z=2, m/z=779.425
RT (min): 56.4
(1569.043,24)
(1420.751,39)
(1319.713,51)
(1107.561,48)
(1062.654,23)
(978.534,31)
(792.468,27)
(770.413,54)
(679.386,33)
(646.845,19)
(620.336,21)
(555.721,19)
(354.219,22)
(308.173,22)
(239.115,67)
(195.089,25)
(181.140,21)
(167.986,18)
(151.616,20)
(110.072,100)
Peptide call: HTLVEADIGIQAER(+6) (prob. 99%)
Bond coverage: 7 of 13
Protein: Spectrin beta chain, non-erythrocytic 1 (SPTBN1, Q01082)
Organism: Homo sapiens
Precursor neutral mass: 1556.835 Da
Order not fixed by the main ion series: L3-V4, A6-D7, G9-E13
Ions assigned: 181.140 = y1, 679.386 = y6, 792.468 = y7, 978.534 = y9, 1107.561 = y10, 1319.713 = y12, 1420.751 = y13, 239.115 = b2, 770.413 = prec-H2O++, 110.072 = immonium H

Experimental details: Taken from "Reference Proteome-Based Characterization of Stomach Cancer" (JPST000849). Material from Homo sapiens was analysed. Sample details: strain: SNU-16; material: cells; health: stomach cancer; fraction: fraction 6. Proteins were cut into peptides with trypsin. For these measurements the instrument was Q Exactive and fragmentation was done by HCD.